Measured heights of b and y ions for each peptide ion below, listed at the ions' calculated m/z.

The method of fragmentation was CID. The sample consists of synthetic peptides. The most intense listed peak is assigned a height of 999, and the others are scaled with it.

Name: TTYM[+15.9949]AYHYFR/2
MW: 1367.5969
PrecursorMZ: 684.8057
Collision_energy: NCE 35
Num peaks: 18
203.103 20 b2
322.187 120 y2
366.166 20 b3
428.709 20 y6++
485.251 390 y3
502.226 190 y7++
513.201 40 b4
584.238 999 b5
622.310 569 y4
634.282 170 y9++
747.302 30 b6
785.373 390 y5
856.410 450 y6
884.361 180 b7
1003.445 180 y7
1047.424 100 b8
1166.509 120 y8
1194.492 80 b9

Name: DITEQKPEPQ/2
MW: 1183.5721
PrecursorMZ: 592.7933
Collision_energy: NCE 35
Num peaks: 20
229.118 110 b2
244.129 430 y2
330.166 110 b3
358.185 10 b6++
373.172 10 y3
428.214 20 y7++
459.209 130 b4
470.225 390 y4
471.232 50 b8++
478.738 999 y8++
519.759 60 b9++
535.280 110 y9++
598.320 220 y5
715.362 110 b6
726.378 460 y6
812.415 20 b7
855.421 210 y7
941.457 539 b8
956.468 340 y8
1038.510 80 b9

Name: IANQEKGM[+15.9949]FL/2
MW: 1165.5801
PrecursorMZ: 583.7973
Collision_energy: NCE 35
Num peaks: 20
185.128 34 b2
279.170 241 y2
299.171 69 b3
426.206 103 y3
427.230 103 b4
444.716 172 b8++
483.227 999 y4
491.737 655 y8++
518.250 551 b9++
527.255 241 y9++
556.273 276 b5
611.322 138 y5
684.367 69 b6
740.365 276 y6
741.389 103 b7
868.423 138 y7
888.424 482 b8
982.466 276 y8
1035.493 69 b9
1053.503 69 y9

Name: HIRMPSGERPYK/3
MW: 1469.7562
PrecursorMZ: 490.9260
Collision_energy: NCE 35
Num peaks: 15
204.129 59 b3++
251.150 88 b2
269.650 59 b4++
361.692 88 b6++
390.203 29 b7++
407.229 88 y3
454.724 88 b8++
467.243 59 y8++
532.775 176 b9++
563.330 59 y4
610.814 500 y10++
662.833 294 b11++
667.356 999 y11++
749.394 59 y6
933.479 29 y8

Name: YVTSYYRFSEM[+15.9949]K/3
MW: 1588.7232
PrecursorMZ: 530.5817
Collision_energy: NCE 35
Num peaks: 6
263.139 90 b2
488.731 10 y7++
570.263 20 y8++
614.282 60 b5
664.303 999 y10++
713.837 50 y11++

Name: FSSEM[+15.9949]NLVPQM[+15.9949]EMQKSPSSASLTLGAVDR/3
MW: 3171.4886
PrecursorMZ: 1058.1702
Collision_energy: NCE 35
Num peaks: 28
517.273 20 y5
630.357 20 y6
637.341 10 y13++
731.405 30 y7
744.904 20 y15++
808.934 20 y16++
825.345 20 b7
844.489 20 y8
874.454 10 y17++
906.902 60 b15++
924.413 90 b8
931.521 40 y9
950.418 30 b16++
1002.558 20 y10
1012.493 30 y19++
1021.466 10 b9
1076.522 10 y20++
1089.590 20 y11
1125.049 999 y21++
1174.583 150 y22++
1176.622 20 y12
1231.125 30 y23++
1273.675 80 y13
1288.146 40 y24++
1296.560 40 b11
1328.619 10 b24++
1360.707 40 y14
1361.664 50 y25++

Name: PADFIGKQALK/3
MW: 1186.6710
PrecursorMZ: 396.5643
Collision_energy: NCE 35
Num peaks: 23
147.113 90 y1
169.097 50 b2
260.197 30 y2
284.124 130 b3
294.197 20 y5++
322.708 80 y6++
331.234 30 y3
379.250 20 y7++
429.229 30 b8++
431.193 190 b4
452.784 220 y8++
459.293 100 y4
464.748 60 b9++
510.298 250 y9++
521.290 40 b10++
544.277 100 b5
545.816 999 y10++
587.388 30 y5
601.298 30 b6
644.409 170 y6
729.393 20 b7
757.493 20 y7
928.489 30 b9

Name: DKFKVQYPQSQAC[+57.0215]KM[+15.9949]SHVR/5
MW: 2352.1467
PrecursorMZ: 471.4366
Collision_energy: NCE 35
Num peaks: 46
175.119 98 y1
215.776 33 y5+++
244.129 65 b2
274.187 115 y2
309.684 33 b5++
311.818 49 y7+++
323.160 33 y5++
336.183 115 b8+++
373.713 49 b6++
378.183 33 y9+++
378.870 147 b9+++
387.208 131 y6++
391.198 115 b3
407.194 229 y10+++
407.880 164 b10+++
411.246 98 y3
450.566 213 b11+++
455.245 999 b7++
482.231 213 y12+++
498.278 180 y4
502.742 655 y8++
503.771 966 b8++
519.293 115 b4
527.589 147 b13+++
536.585 131 y13+++
566.771 262 y9++
567.801 475 b9++
570.287 98 b14+++
579.272 98 y14+++
610.287 590 y10++
611.317 295 b10++
618.361 49 b5
619.299 16 b15+++
645.314 82 y5
648.310 33 b16+++
654.993 16 y16+++
674.316 65 y11++
675.346 98 b11++
693.996 16 b17+++
704.016 33 y17+++
710.865 33 b12++
722.843 180 y12++
746.420 33 b6
773.409 33 y6
804.375 65 y13++
909.483 49 b7